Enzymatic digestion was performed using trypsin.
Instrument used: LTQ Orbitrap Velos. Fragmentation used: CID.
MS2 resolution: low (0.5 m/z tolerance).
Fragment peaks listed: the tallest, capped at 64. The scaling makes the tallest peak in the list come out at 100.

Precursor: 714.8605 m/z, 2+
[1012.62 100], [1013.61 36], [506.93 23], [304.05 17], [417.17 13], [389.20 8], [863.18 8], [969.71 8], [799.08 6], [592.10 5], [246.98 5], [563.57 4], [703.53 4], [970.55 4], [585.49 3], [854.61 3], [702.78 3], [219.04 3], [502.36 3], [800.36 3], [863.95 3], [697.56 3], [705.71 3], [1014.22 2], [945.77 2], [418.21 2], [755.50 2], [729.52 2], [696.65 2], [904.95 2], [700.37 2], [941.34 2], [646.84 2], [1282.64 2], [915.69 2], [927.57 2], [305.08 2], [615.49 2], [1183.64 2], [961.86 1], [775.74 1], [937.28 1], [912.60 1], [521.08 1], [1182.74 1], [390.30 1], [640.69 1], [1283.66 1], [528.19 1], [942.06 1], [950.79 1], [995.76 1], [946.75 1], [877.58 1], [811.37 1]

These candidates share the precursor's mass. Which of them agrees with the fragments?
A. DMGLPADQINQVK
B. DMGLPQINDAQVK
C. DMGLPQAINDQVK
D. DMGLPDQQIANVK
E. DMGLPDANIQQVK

E, DMGLPDANIQQVK. How many b and y ions does each candidate match? 15 for A, 12 for B, 11 for C, 12 for D and 17 for E.

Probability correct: 99%
Annotated peaks: 219.04 = a(2) | 246.98 = b(2) | 304.05 = b(3) | 389.20 = a(4) | 417.17 = b(4) | 418.21 = b(4) isotope | 502.36 = y(4) | 506.93 = y(9)^2 | 563.57 = y(10)^2 | 592.10 = y(11)^2 | 705.71 = p-H2O^2 | 800.36 = y(7) | 1012.62 = y(9) | 1013.61 = y(9) isotope